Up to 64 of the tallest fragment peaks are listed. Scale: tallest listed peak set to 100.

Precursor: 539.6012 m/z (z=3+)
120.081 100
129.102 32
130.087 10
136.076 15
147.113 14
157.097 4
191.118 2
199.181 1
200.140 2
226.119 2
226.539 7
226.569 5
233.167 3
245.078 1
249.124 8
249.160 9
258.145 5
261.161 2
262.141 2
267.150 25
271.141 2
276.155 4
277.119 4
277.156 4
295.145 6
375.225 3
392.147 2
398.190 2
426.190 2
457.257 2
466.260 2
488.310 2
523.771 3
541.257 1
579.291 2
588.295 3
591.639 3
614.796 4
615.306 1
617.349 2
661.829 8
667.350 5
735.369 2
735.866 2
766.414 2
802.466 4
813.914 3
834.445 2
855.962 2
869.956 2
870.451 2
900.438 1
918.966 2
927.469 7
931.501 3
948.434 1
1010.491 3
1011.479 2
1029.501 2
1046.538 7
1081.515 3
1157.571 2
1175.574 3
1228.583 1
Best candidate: FFFEDEGKEIVEK - firm
Modified residues: none; Molecular formula: C76H109N15O24; Theoretical neutral mass: 1615.7770 Da; Matched intensity: 70%; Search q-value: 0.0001; Species: Fervidobacterium pennivorans; Observed mass: 1615.782 Da; Order taken from the database: G7-K8
Annotated peaks: {"120.081": "immonium F", "129.102": "y1-H2O", "130.087": "y1-NH3", "147.113": "y1", "245.078": "int(ED)", "249.124": "int(FE-CO)", "258.145": "y2-H2O", "267.150": "a2", "276.155": "y2", "277.119": "int(FE)", "295.145": "b2", "375.225": "y3", "392.147": "int(FED)", "457.257": "y8-H2O^2", "466.260": "y8^2", "488.310": "y4", "523.771": "y9^2", "579.291": "y10-H2O^2", "588.295": "y10^2", "617.349": "y5", "661.829": "y11^2", "735.369": "y12^2", "735.866": "y12^2 iso1", "802.466": "y7", "931.501": "y8", "1029.501": "y9-NH3", "1046.538": "y9", "1157.571": "y10-H2O", "1175.574": "y10"}

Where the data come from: Material from Fervidobacterium pennivorans DSM 9078 was analysed. Recorded for this sample: strain: DSM 9078; genome: CP003260. enzyme=trypsin. Spectra from Orbitrap Exploris 480.